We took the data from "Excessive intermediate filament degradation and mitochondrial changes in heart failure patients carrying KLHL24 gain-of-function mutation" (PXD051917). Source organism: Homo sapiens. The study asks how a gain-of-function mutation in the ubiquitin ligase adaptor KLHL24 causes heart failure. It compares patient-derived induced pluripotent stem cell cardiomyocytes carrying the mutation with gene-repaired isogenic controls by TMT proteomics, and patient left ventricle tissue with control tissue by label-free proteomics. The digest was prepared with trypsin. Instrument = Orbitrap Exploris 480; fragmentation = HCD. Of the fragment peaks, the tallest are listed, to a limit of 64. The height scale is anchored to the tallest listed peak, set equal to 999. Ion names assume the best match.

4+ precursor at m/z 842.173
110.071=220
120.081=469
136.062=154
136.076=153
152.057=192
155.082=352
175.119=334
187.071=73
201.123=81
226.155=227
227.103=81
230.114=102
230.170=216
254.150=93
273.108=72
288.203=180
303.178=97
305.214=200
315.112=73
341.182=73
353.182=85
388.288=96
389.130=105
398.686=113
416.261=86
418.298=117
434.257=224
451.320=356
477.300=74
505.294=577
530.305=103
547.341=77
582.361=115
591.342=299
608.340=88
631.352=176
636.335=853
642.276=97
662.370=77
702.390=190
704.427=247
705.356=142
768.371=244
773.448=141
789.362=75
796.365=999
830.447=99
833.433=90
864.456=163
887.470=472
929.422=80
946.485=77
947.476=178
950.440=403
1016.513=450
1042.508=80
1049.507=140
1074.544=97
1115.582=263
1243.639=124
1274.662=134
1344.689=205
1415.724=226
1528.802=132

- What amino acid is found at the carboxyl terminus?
  The residue is arginine (R).

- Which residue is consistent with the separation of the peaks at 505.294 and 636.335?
  The separation is 131.041, consistent with methionine (M) at residue mass 131.040.

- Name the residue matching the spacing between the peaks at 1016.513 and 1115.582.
  The step is 99.069; valine (V) has residue mass 99.068 and matches it.

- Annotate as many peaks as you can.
  175.119: y1 +R, 303.178: y2 +Q, 416.261: y3 +L, 530.305: y4 +N, 631.352: y5 +T, 702.390: y6 +A, 830.447: y7 +Q, 887.470: y8 +G, 1016.513: y9 +E, 1115.582: y10 +V, 1243.639: y11 +Q, 1344.689: y12 +T, 1415.724: y13 +A, 1528.802: y14 +L, 434.257: b1 +[+304.2071]-E, 505.294: b2 +A, 636.335: b3 +M, 796.365: b4 +C[+57.0215], 950.440: b6 +PG, 1049.507: b7 +V, 477.300: a2, 608.340: a3, 768.371: a4, 155.082: int(PG), 187.071: int(GE), 201.123: int(SL), 230.114: int(TQ), 254.150: int(PGV), 315.112: int(C[+57.0215]PG), 341.182: int(PGVS), 389.130: int(MC[+57.0215]P), 305.214: tag ion

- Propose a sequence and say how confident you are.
  [+304.2071]-EAMC[+57.0215]PGVSGEDSSLLLATQVEGQATNLQR (99%)

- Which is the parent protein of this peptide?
  Junction plakoglobin (JUP, P14923), residues 87 to 115.

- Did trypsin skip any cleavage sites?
  No site was missed.

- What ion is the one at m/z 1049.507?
  m/z 1049.507 is assigned as b7, that is, the first 7 residues (EAMCPGV), charge 1+.

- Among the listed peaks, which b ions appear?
  b1, b2, b3, b4, b6 and b7.